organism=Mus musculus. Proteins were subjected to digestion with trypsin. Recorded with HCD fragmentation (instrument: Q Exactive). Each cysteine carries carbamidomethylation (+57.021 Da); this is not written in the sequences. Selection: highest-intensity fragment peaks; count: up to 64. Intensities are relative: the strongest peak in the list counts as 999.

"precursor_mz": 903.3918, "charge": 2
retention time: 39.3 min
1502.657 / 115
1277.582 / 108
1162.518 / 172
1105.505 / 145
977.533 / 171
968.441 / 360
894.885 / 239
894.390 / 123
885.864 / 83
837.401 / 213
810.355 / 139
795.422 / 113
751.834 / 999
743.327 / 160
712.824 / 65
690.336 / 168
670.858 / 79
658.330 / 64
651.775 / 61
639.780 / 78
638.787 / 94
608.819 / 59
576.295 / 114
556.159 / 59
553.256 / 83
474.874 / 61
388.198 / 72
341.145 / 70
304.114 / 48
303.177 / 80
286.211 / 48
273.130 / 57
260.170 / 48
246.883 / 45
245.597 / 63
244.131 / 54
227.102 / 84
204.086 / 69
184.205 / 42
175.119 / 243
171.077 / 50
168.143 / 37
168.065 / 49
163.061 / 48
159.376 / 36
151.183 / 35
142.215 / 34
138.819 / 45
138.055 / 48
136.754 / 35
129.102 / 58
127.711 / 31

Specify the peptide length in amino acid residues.
15 amino acid residues.

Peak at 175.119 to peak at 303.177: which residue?
The match is glutamine (Q): gap 128.058, residue mass 128.059.

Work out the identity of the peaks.
- 175.119: y1
- 303.177: y2
- 576.295: y4
- 690.336: y5
- 837.401: y6
- 968.441: y7
- 1105.505: y8
- 553.256: y8++
- 1162.518: y9
- 638.787: y10++
- 1502.657: y12
- 751.834: y12++
- 304.114: b3
- 743.327: y12-NH3++
- 171.077: b2-H2O
- 894.390: p-H2O++
- 894.885: p-NH3++
- 227.102: int. PE
- 341.145: int. PEN

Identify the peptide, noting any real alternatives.
  STDPENGHMFNCIQR - almost certain

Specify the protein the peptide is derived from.
Glutathione S-transferase 3, mitochondrial (Mgst3, Q9CPU4), residues 45 to 59.

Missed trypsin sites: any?
Zero.

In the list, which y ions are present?
y1, y2, y4, y5, y6, y7, y8, y9, y10 and y12.

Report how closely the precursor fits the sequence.
Using the theoretical m/z of 903.3883, one obtains an error of +3.8 ppm.